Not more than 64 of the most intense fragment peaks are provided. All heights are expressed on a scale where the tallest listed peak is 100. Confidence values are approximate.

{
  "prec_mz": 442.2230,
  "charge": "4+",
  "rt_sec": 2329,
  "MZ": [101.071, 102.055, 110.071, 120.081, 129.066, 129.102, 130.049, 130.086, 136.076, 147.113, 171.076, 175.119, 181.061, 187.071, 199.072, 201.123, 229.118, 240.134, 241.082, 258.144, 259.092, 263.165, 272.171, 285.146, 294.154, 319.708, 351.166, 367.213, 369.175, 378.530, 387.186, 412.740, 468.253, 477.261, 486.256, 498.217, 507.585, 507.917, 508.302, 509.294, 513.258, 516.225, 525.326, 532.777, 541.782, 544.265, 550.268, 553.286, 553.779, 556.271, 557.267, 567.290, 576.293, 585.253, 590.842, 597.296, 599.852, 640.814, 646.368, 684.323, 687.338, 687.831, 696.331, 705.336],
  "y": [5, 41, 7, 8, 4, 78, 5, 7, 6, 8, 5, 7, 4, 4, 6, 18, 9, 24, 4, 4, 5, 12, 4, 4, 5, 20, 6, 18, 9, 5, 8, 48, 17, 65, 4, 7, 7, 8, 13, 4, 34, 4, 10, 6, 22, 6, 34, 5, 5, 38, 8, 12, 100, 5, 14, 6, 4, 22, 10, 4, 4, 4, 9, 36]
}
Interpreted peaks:
y1+ 147.113
y9++ 576.293
y10++ 640.814
y11++ 705.336
b2+ 258.144
b4+ 486.256
b11++ 696.331
y1-H2O+ 129.102
y1-NH3+ 130.086
y9-H2O++ 567.290
b2-H2O+ 240.134
a1+ 102.055
internal-KEE-H2O 369.175
internal-KEE 387.186
First choice: EKVEEVIC[Carbamidomethyl]M[Oxidation]KEEVK
Conf.: probable, 90%
Close rivals: n/a
Theoretical neutral mass: 1764.8638 Da; Backbone bonds with an ion: 6 of 13; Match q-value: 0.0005; Measured neutral mass: 1764.863 Da

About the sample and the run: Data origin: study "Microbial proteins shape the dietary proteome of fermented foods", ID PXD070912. Digestion enzyme: trypsin. Spectra from Orbitrap Exploris 480, fragmentation method HCD.